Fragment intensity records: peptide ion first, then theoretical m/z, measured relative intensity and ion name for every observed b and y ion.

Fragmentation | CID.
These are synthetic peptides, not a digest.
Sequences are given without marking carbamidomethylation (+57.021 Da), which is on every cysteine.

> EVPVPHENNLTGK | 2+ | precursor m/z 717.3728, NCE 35
1304.696:1 = y12
1287.633:1 = b12
1230.611:1 = b11
1205.627:7 = y11
1129.564:1 = b10
1108.575:2 = y10
1016.480:1 = b9
1009.506:53 = y9
912.453:2 = y8
902.437:1 = b8
788.394:1 = b7
775.394:3 = y7
659.351:1 = b6
652.852:13 = y12 2+
646.352:2 = y6
644.320:1 = b12 2+
603.317:100 = y11 2+
554.791:1 = y10 2+
532.309:1 = y5
522.292:1 = b5
505.257:46 = y9 2+
456.730:1 = y8 2+
425.239:3 = b4
418.266:1 = y4
394.701:1 = b7 2+
388.201:1 = y7 2+
330.179:1 = b6 2+
326.171:2 = b3
305.182:1 = y3
229.118:1 = b2
204.134:1 = y2

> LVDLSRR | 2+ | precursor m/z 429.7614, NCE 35
745.432:1 = y6
684.404:20 = b6
646.363:16 = y5
531.336:5 = y4
528.303:1 = b5
441.271:1 = b4
418.252:7 = y3
373.219:11 = y6 2+
342.706:1 = b6 2+
331.220:2 = y2
328.187:12 = b3
323.685:24 = y5 2+
266.172:100 = y4 2+
213.160:10 = b2
175.119:19 = y1

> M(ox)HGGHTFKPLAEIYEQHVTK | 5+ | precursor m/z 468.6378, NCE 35
1330.700:1 = y11
1322.631:1 = b12
1217.616:1 = y10
1146.579:1 = y9
1096.566:1 = y19 2+
1017.536:1 = y8
999.526:1 = y17 2+
928.443:1 = b16 2+
912.414:1 = b8
904.452:3 = y7
902.486:1 = y15 2+
864.414:1 = b15 2+
799.893:5 = b14 2+
784.320:1 = b7
778.428:1 = y13 2+
741.389:4 = y6
731.690:1 = b19 3+
731.380:1 = y19 3+
718.361:7 = b13 2+
714.380:3 = y12 2+
685.693:9 = y18 3+
665.854:1 = y11 2+
664.984:1 = b17 3+
661.819:9 = b12 2+
647.679:1 = y16 3+
637.251:1 = b6
619.298:2 = b16 3+
612.346:4 = y5
609.312:10 = y10 2+
601.993:36 = y15 3+
597.298:2 = b11 2+
576.612:11 = b15 3+
573.793:7 = y9 2+
568.310:4 = y14 3+
561.779:2 = b10 2+
536.203:2 = b5
533.598:2 = b14 3+
519.287:5 = y13 3+
509.272:9 = y8 2+
484.288:6 = y4
479.243:5 = b13 3+
476.589:3 = y12 3+
452.730:100 = y7 2+
444.238:3 = y11 3+
441.549:10 = b12 3+
406.544:2 = y10 3+
398.534:4 = b11 3+
392.663:4 = b7 2+
374.855:4 = b10 3+
371.198:3 = y6 2+
347.229:6 = y3
342.123:1 = b3
339.850:3 = y8 3+
337.161:1 = b9 3+
319.129:2 = b6 2+
306.677:6 = y5 2+
302.156:1 = y7 3+
285.102:3 = b2
268.605:3 = b5 2+
262.111:1 = b7 3+
248.160:4 = y2
242.648:4 = y4 2+
213.089:1 = b6 3+
200.076:1 = b4 2+
179.406:1 = b5 3+
174.118:1 = y3 2+
162.101:1 = y4 3+
147.113:1 = y1
143.054:1 = b2 2+

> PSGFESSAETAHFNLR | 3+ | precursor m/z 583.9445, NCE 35
1361.644:1 = y12
1232.602:1 = y11
1145.570:1 = y10
1064.453:1 = b11
1058.538:2 = y9
993.416:1 = b10
987.501:3 = y8
892.368:3 = b9
858.458:7 = y7
826.887:88 = y15 2+
788.357:2 = b15 2+
783.371:100 = y14 2+
763.326:4 = b8
757.410:6 = y6
754.860:17 = y13 2+
731.815:1 = b14 2+
692.289:2 = b7
686.373:15 = y5
681.326:19 = y12 2+
674.794:2 = b13 2+
616.805:25 = y11 2+
605.257:2 = b6
601.260:5 = b12 2+
573.289:9 = y10 2+
549.314:14 = y4
529.773:3 = y9 2+
518.225:10 = b5
494.254:3 = y8 2+
429.733:7 = y7 2+
402.246:5 = y3
389.182:4 = b4
379.209:3 = y6 2+
343.690:5 = y5 2+
288.203:1 = y2
275.161:1 = y4 2+
242.114:3 = b3
185.092:4 = b2
175.119:1 = y1

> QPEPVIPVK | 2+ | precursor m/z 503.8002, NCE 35
878.535:1 = y8
860.488:1 = b8
781.482:4 = y7
761.419:1 = b7
664.366:1 = b6
652.439:23 = y6
555.386:1 = y5
456.318:24 = y4
439.771:1 = y8 2+
391.245:4 = y7 2+
355.161:1 = b3
343.234:100 = y3
326.723:8 = y6 2+
278.197:1 = y5 2+
246.181:1 = y2
226.119:1 = b2
147.113:3 = y1

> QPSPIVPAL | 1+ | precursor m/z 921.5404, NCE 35
793.482:2 = y8
790.446:12 = b8
719.409:2 = b7
696.429:13 = y7
622.356:100 = b6
609.397:19 = y6
523.287:5 = b5
512.344:1 = y5
410.203:1 = b4
399.260:14 = y4
313.151:1 = b3
300.192:12 = y3

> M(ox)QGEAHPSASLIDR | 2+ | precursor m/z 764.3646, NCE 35
1380.687:1 = y13
1353.610:10 = b13
1252.628:5 = y12
1238.583:4 = b12
1195.607:2 = y11
1125.499:2 = b11
1066.564:14 = y10
1012.415:1 = b10
995.527:23 = y9
925.383:3 = b9
858.468:100 = y8
854.346:2 = b8
690.847:2 = y13 2+
677.309:1 = b13 2+
674.383:4 = y6
670.261:43 = b6
626.818:12 = y12 2+
619.795:1 = b12 2+
603.346:6 = y5
598.307:1 = y11 2+
563.253:5 = b11 2+
533.202:4 = b5
516.314:4 = y4
498.267:7 = y9 2+
463.195:1 = b9 2+
462.165:6 = b4
429.738:1 = y8 2+
403.230:3 = y3
381.211:4 = y7 2+
333.123:2 = b3
290.146:2 = y2
276.101:3 = b2

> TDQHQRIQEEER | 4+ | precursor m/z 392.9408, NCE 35
879.443:1 = b7
803.389:1 = y6
766.359:1 = b6
697.818:1 = b11 2+
690.305:1 = y5
633.297:2 = b10 2+
612.808:1 = y9 2+
610.258:1 = b5
568.776:6 = b9 2+
562.247:2 = y4
544.278:14 = y8 2+
504.254:9 = b8 2+
489.903:100 = y11 3+
482.199:3 = b4
480.249:16 = y7 2+
451.560:31 = y10 3+
440.225:17 = b7 2+
433.204:10 = y3
422.534:7 = b10 3+
408.874:10 = y9 3+
402.198:1 = y6 2+
379.520:26 = b9 3+
363.188:7 = y8 3+
345.656:5 = y5 2+
336.505:5 = b8 3+
320.502:3 = y7 3+
305.633:3 = b5 2+
304.162:8 = y2
281.627:1 = y4 2+
256.125:1 = b6 3+
217.106:10 = y3 2+
217.082:10 = b2
175.119:11 = y1

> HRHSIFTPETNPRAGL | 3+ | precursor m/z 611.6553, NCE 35
1402.733:1 = y13
1320.644:1 = b11
1315.700:1 = y12
1206.601:1 = b10
1202.616:5 = y11
1105.554:1 = b9
1055.548:8 = y10
976.511:1 = b8
954.500:81 = y9
879.458:32 = b7
857.448:15 = y8
851.432:8 = b15 2+
848.450:3 = y15 2+
822.921:3 = b14 2+
787.403:3 = b13 2+
778.411:21 = b6
770.399:12 = y14 2+
728.405:35 = y7
709.352:1 = b12 2+
660.826:18 = b11 2+
658.354:1 = y12 2+
631.342:20 = b5
627.357:19 = y6
553.281:31 = b9 2+
528.278:30 = y10 2+
518.258:7 = b4
513.314:42 = y5
488.759:11 = b8 2+
477.754:100 = y9 2+
440.233:48 = b7 2+
431.226:60 = b3
429.227:2 = y8 2+
416.262:3 = y4
389.709:28 = b6 2+
364.706:1 = y7 2+
316.175:12 = b5 2+
314.182:1 = y6 2+
294.167:7 = b2
260.160:3 = y3
259.633:3 = b4 2+
257.161:1 = y5 2+
216.117:1 = b3 2+
189.123:1 = y2

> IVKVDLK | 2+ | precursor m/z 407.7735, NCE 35
701.456:3 = y6
668.434:3 = b6
602.387:35 = y5
555.350:100 = b5
474.292:6 = y4
440.323:1 = b4
375.224:1 = y3
351.231:3 = y6 2+
341.255:1 = b3
301.697:3 = y5 2+
260.197:82 = y2
220.665:1 = b4 2+
213.160:8 = b2
147.113:3 = y1

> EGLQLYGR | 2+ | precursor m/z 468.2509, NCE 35
806.452:1 = y7
761.383:1 = b7
749.430:1 = y6
704.361:4 = b6
636.346:18 = y5
541.298:6 = b5
508.288:75 = y4
428.214:5 = b4
403.730:1 = y7 2+
395.204:100 = y3
375.219:7 = y6 2+
318.677:7 = y5 2+
300.155:5 = b3
232.140:60 = y2
187.071:3 = b2
175.119:2 = y1

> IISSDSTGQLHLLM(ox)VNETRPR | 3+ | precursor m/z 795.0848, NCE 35
1854.927:1 = b17
1622.880:1 = y13
1512.773:1 = b14
1494.821:1 = y12
1252.653:1 = b12
1244.678:3 = y10
1139.569:1 = b11
1135.582:4 = y20 2+
1131.594:1 = y9
1079.039:100 = y19 2+
1056.541:2 = b19 2+
1035.523:10 = y18 2+
1018.510:1 = y8
1002.510:1 = b10
992.007:7 = y17 2+
978.491:1 = b18 2+
934.494:13 = y16 2+
927.967:3 = b17 2+
890.978:7 = y15 2+
889.426:3 = b9
871.474:3 = y7
863.446:1 = b16 2+
840.454:6 = y14 2+
811.943:4 = y13 2+
806.424:1 = b15 2+
772.406:9 = y6
761.368:2 = b8
747.914:4 = y12 2+
704.346:3 = b7
691.372:8 = y11 2+
683.372:3 = b13 2+
658.363:2 = y5
603.298:2 = b6
570.288:1 = b11 2+
566.301:2 = y9 2+
529.320:1 = y4
516.266:1 = b5
509.759:2 = y8 2+
436.241:1 = y7 2+
428.273:1 = y3
401.239:1 = b4
314.207:1 = b3
272.172:1 = y2
265.164:1 = y4 2+
227.175:1 = b2

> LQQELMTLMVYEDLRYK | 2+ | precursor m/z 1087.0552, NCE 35
1931.961:2 = y15
1863.934:3 = b15
1803.902:1 = y14
1707.833:1 = b14
1674.859:5 = y13
1594.749:2 = b13
1561.775:18 = y12
1479.722:4 = b12
1430.735:41 = y11
1350.680:3 = b11
1329.687:32 = y10
1216.603:77 = y9
1187.616:45 = b10
1088.548:1 = b9
986.494:100 = y7
966.484:6 = y15 2+
957.507:53 = b8
932.471:8 = b15 2+
902.455:12 = y14 2+
844.423:21 = b7
837.933:4 = y13 2+
823.431:23 = y6
781.391:4 = y12 2+
743.376:13 = b6
694.388:29 = y5
665.347:5 = y10 2+
612.335:11 = b5
608.805:1 = y9 2+
579.361:65 = y4
543.285:4 = y8 2+
499.251:8 = b4
466.277:14 = y3
370.208:6 = b3
310.176:4 = y2